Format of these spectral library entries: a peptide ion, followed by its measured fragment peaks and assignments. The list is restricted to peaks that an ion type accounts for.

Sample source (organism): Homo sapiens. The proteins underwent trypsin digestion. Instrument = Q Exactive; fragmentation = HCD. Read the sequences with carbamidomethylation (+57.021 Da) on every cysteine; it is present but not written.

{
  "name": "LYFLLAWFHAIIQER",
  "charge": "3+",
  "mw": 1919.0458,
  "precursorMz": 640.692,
  "peaks": [[136.08,999,"Y immonium"],[159.09,299,"W immonium"],[175.12,243,"y1"],[199.18,60,"int(LL-CO)"],[209.10,61,"int(HA)"],[227.18,74,"int(LL)"],[233.17,277,"int(FL-CO)"],[249.16,813,"a2"],[258.12,73,"int(AW)"],[261.16,246,"int(FL)"],[277.16,358,"b2"],[283.14,103,"int(YF-CO)"],[285.13,101,"int(FH)"],[298.21,68,"int(LLA)"],[311.14,105,"int(YF)"],[356.17,60,"int(FHA)"],[371.21,79,"int(LAW)"],[374.24,157,"int(FLL)"],[424.22,148,"b3"],[432.22,90,"y3"],[433.75,229,"y7++"],[445.28,66,"int(FLLA)"],[471.21,35,"int(WFH)"],[507.28,131,"y8++"],[545.31,160,"y4"],[600.32,99,"y9++"],[635.84,200,"y10++"],[658.39,247,"y5"],[692.38,169,"y11++"],[729.43,504,"y6"],[748.92,114,"y12++"],[822.46,69,"y13++"],[866.49,573,"y7"],[1013.55,461,"y8"],[1199.63,261,"y9"],[1270.67,196,"y10"]]
}
Match confidence: 99%

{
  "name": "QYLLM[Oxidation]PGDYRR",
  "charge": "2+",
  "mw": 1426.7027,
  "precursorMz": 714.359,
  "peaks": [[136.08,184,"Y immonium"],[175.12,301,"y1"],[264.13,265,"a2"],[274.12,102,"b2-H2O"],[277.15,38,"int(YL)"],[292.13,278,"b2"],[382.20,82,"y6++"],[387.20,104,"b3-H2O"],[388.19,134,"b3-NH3"],[405.21,310,"b3"],[477.26,84,"y3-NH3"],[494.28,311,"y3"],[500.29,41,"b4-H2O"],[501.27,71,"b4-NH3"],[518.30,44,"b4"],[589.27,53,"int(PGDYR)"],[647.32,60,"b5-H2O"],[665.34,72,"b5"],[682.36,999,"prec-CH4SO++"],[705.35,110,"prec-H2O++"],[705.85,215,"prec-NH3++"],[746.36,248,"y6-NH3"],[763.38,196,"y6"],[846.42,91,"y7-CH4SO"],[893.40,37,"y7-NH3"],[959.50,47,"y8-CH4SO"],[1072.59,39,"y9-CH4SO"]]
}
Match confidence: 95%

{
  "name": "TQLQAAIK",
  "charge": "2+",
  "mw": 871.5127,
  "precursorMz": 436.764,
  "peaks": [[129.10,201,"y1-H2O"],[130.09,161,"y1-NH3"],[147.11,288,"y1"],[200.10,57,"int(QA)"],[202.12,54,"a2"],[212.10,119,"b2-H2O"],[213.09,29,"b2-NH3"],[230.11,586,"b2"],[242.15,200,"int(QL)"],[256.17,69,"int(AAI)"],[260.20,203,"y2"],[271.14,135,"int(QAA)"],[313.19,248,"int(LQA)"],[325.19,35,"b3-H2O"],[331.23,199,"y3"],[343.20,33,"b3"],[384.22,356,"int(LQAA)"],[402.27,361,"y4"],[513.30,190,"y5-NH3"],[530.33,258,"y5"],[643.41,999,"y6"],[754.45,251,"y7-NH3"],[771.47,68,"y7"]]
}
Match confidence: 99%